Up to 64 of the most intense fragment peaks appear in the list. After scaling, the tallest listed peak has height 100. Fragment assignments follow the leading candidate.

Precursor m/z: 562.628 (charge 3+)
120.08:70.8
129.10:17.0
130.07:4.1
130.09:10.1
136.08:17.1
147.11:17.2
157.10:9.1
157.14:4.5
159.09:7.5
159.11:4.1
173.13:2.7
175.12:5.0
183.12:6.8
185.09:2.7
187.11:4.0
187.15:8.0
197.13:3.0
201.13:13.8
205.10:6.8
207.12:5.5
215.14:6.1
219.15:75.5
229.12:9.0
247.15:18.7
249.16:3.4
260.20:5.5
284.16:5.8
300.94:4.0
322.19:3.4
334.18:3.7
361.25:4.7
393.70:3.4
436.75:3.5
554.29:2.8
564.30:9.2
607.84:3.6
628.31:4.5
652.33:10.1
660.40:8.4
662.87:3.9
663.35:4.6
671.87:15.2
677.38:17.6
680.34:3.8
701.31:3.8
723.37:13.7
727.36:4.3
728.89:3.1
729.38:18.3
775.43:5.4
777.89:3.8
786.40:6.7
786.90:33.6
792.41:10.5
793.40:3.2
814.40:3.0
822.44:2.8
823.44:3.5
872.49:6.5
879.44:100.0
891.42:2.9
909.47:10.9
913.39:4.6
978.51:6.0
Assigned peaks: 147.11 [y1], 260.20 [y2], 361.25 [y3], 660.40 [y6], 775.43 [y7], 872.49 [y8], 436.75 [y8++], 607.84 [y10++], 671.87 [y11++], 729.38 [y12++], 786.90 [y13++], 229.12 [b2], 628.31 [b5], 814.40 [b6], 129.10 [y1-H2O], 130.09 [y1-NH3], 322.19 [y6-NH3++], 662.87 [y11-H2O++], 663.35 [y11-NH3++], 777.89 [y13-H2O++], 201.13 [a2], 786.40 [a6], 159.09 [imm(W)]
Sequence: IDDQRWPN[Deamidated]GLETIK (prob. 99%)
Monoisotopic mass: 1684.8420 Da | Intensity explained: 30% | Observed mass: 1684.862 Da | Residues whose order the peaks leave open: G9-E11

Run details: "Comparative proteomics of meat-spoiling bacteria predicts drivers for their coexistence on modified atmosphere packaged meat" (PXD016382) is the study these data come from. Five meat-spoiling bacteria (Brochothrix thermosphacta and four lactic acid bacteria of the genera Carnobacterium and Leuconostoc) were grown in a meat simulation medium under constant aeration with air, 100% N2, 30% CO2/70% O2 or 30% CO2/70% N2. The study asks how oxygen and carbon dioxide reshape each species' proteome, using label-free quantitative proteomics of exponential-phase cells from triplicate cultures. Sample conditions: material: bacterial cells; medium: meat simulation medium; time: exponential growth phase. Peptides were generated by digestion with trypsin. The fragmentation method was HCD, and the measurements were made on Q Exactive HF-X.